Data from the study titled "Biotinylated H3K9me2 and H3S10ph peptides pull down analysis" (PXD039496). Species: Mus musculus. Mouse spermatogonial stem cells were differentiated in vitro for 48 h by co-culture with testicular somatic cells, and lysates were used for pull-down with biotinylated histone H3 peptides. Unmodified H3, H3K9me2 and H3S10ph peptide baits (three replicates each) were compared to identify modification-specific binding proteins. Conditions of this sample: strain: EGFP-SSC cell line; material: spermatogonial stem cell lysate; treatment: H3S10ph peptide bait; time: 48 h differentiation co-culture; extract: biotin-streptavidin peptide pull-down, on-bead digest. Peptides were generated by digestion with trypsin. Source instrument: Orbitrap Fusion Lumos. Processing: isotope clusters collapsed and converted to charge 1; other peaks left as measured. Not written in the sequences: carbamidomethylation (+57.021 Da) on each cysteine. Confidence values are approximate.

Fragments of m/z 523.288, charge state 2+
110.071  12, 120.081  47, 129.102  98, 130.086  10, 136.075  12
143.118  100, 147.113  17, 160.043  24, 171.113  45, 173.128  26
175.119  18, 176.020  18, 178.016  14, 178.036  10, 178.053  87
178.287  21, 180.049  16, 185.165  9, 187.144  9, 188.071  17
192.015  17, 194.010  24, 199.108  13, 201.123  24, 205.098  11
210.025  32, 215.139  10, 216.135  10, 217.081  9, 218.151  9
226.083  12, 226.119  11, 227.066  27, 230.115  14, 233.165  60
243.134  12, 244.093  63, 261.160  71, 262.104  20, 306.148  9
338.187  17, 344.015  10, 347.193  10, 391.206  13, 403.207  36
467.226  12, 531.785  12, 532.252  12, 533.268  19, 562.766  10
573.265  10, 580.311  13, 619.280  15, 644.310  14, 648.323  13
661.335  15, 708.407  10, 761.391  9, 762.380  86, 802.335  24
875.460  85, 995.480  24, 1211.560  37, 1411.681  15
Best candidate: AVITQWEAK
Probability: 0.99
Next best: none close
PTMs: none | Chemical formula: C48H76N12O14 | Bond coverage: 7 of 8 | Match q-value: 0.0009 | Protein match: G kinase-anchoring protein 1 (Gkap1, Q9JMB0) | Position in protein: 274-282 | Taxon: Mus musculus | Order not fixed by the main ion series: A1-V2
Fragment ions:
110.071  12 unknown, 120.081  47 unknown, 129.102  98 y1-H2O+, 130.086  10 y1-NH3+, 136.075  12 unknown
143.118  100 a2+, 147.113  17 y1+, 160.043  24 unknown, 171.113  45 b2+, 173.128  26 unknown
175.119  18 unknown, 176.020  18 unknown, 178.016  14 unknown, 178.036  10 unknown, 178.053  87 unknown
178.287  21 unknown, 180.049  16 unknown, 185.165  9 unknown, 187.144  9 unknown, 188.071  17 unknown
192.015  17 unknown, 194.010  24 unknown, 199.108  13 unknown, 201.123  24 y2-NH3+, 205.098  11 unknown
210.025  32 unknown, 215.139  10 unknown, 216.135  10 unknown, 217.081  9 unknown, 218.151  9 y2+
226.083  12 unknown, 226.119  11 unknown, 227.066  27 unknown, 230.115  14 unknown, 233.165  60 unknown
243.134  12 unknown, 244.093  63 unknown, 261.160  71 unknown, 262.104  20 unknown, 306.148  9 unknown
338.187  17 unknown, 344.015  10 unknown, 347.193  10 y3+, 391.206  13 unknown, 403.207  36 unknown
467.226  12 unknown, 531.785  12 unknown, 532.252  12 unknown, 533.268  19 y4+, 562.766  10 unknown
573.265  10 unknown, 580.311  13 unknown, 619.280  15 unknown, 644.310  14 y5-NH3+, 648.323  13 unknown
661.335  15 y5+, 708.407  10 unknown, 761.391  9 unknown, 762.380  86 y6+, 802.335  24 unknown
875.460  85 y7+, 995.480  24 unknown, 1211.560  37 unknown, 1411.681  15 unknown